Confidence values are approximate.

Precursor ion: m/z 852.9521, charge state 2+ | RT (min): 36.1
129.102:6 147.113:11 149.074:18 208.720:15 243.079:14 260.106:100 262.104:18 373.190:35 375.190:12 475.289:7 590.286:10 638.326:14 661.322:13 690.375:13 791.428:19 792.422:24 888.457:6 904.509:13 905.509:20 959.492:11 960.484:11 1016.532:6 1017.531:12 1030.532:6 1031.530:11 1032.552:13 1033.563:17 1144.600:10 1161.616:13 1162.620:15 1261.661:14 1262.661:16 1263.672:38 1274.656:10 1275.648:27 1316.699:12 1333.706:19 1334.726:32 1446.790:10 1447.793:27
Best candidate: MQLATQQLTNTSQLK (confident, 99%)
PTMs: none; Calculated monoisotopic mass: 1703.8876 Da; Precursor mass error: +1.2 ppm; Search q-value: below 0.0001; From protein: Large ribosomal subunit protein uL29 (rpmC, A0A081V0X8); Position in protein: 30-44
Labelled peaks: y1-H2O (129.102); y1 (147.113); b2-NH3 (243.079); b2 (260.106); b3 (373.190); y4 (475.289); y6 (690.375); y7 (791.428); y8 (904.509); y11 (1261.661); y11 M+1 (1262.661)

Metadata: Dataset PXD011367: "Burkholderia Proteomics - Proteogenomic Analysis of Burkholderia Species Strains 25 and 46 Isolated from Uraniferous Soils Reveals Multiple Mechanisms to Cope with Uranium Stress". organism=Burkholderia sp. H5.7(2011). The sample: strain: SRS-46; genome: SAMN08567954; material: cells; treatment: untreated (no uranium); dose: 0 µM uranium; time: 1 day; medium: 4 M medium with 0.04% yeast extract. Protease: trypsin. Acquisition instrument: Q Exactive.